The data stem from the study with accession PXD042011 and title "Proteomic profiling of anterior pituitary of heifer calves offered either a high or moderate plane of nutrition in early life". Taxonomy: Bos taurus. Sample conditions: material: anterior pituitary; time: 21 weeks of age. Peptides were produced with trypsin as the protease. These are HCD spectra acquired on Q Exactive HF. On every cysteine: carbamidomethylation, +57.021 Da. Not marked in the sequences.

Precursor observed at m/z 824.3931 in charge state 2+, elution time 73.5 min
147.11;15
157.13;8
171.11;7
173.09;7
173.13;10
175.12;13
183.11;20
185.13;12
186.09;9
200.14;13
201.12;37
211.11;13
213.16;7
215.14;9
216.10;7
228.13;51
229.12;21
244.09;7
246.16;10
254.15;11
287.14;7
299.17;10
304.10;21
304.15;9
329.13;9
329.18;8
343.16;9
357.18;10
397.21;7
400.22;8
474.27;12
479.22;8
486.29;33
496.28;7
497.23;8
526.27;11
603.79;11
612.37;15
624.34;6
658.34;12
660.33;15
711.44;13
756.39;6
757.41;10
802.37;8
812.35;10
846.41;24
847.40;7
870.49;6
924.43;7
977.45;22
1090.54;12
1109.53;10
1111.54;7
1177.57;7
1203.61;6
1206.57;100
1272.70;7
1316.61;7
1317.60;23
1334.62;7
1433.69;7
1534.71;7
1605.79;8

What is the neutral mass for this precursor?
1646.772 Da, from (m/z − 1.00728) × 2.

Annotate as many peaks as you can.
201.12 a_2; 846.41 y_7; 977.45 y_8; 229.12 b_2; 660.33 y_6; 211.11 b_2-18; 175.12 y_1; 474.27 y_4; 1090.54 y_9; 246.16 y_2; 299.17 int LAN; 802.37 b_8; 1177.57 y_10

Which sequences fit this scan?
DLANGSIMWADVEAR
Chance of being right: 0.98